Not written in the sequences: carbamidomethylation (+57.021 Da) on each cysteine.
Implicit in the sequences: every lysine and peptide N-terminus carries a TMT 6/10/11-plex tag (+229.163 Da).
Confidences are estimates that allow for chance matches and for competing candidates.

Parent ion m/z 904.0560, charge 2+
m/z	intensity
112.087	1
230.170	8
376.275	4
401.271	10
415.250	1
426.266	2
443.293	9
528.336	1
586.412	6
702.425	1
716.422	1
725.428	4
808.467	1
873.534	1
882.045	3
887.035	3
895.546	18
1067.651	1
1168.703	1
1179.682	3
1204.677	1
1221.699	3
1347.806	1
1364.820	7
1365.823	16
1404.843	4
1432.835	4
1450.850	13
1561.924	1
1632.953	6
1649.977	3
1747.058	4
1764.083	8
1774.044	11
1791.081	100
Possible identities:
* GRPVTGPGNRPLK (90%)
PTMs: only the fixed ones
Elemental formula: C74[13C]8H141N23[15N]2O20
Cleavages seen: 5 of 12
Residues the ladder does not order: G1-R2, P3-V4, G6-R10, P11-L12
Fragment annotation: 895.546 p-NH3++, 443.293 b2, 230.170 tag ion, 1364.820 y11, 586.412 y3, 376.275 y1, 1221.699 b10, 426.266 b2-NH3, 1067.651 y8, 716.422 b12++, 1204.677 b10-NH3, 1168.703 y9, 112.087 Imm-R-NH3

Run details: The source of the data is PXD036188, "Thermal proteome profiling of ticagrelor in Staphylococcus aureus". Source species: Staphylococcus aureus. Experimental condition: tmt mix: ticagrelor doses and temperatures (2D thermal proteome profiling). Digestion protease: trypsin. Instrument of acquisition: Q Exactive.